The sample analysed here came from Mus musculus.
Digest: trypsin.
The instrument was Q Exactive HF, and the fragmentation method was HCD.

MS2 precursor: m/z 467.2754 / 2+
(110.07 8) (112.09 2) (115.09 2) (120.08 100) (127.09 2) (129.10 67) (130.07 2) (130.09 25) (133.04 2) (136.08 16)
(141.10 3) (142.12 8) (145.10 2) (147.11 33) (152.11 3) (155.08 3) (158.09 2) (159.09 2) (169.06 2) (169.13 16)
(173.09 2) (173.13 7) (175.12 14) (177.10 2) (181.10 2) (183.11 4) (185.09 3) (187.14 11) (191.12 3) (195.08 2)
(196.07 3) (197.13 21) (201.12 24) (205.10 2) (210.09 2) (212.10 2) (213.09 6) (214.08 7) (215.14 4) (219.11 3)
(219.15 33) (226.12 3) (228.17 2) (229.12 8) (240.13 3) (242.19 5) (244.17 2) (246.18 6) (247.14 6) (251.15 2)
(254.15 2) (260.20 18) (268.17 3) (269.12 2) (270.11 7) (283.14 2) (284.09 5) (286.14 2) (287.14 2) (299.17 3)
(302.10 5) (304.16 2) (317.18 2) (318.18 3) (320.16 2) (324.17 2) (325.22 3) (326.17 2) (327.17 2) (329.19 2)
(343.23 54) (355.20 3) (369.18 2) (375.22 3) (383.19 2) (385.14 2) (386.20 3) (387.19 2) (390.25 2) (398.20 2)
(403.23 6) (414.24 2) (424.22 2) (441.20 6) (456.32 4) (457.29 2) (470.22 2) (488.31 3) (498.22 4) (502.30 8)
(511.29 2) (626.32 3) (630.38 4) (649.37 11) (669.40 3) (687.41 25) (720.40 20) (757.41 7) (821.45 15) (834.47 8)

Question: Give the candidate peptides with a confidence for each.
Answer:
1. VFGSSLPVK (prob. 0.99)

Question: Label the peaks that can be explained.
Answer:
147.11,y1
246.18,y2
343.23,y3
456.32,y4
630.38,y6
687.41,y7
834.47,y8
247.14,b2
304.16,b3
129.10,y1-H2O
130.09,y1-NH3
228.17,y2-H2O
325.22,y3-H2O
669.40,y7-H2O
219.15,a2
120.08,immonium F
Another precursor seems to contribute: ITAFVVER, 2+, precursor 467.77. Ions: y1 175.12, b2 215.14, y3 403.23, y4 502.30, y5 649.37, y6 720.40, y7 821.45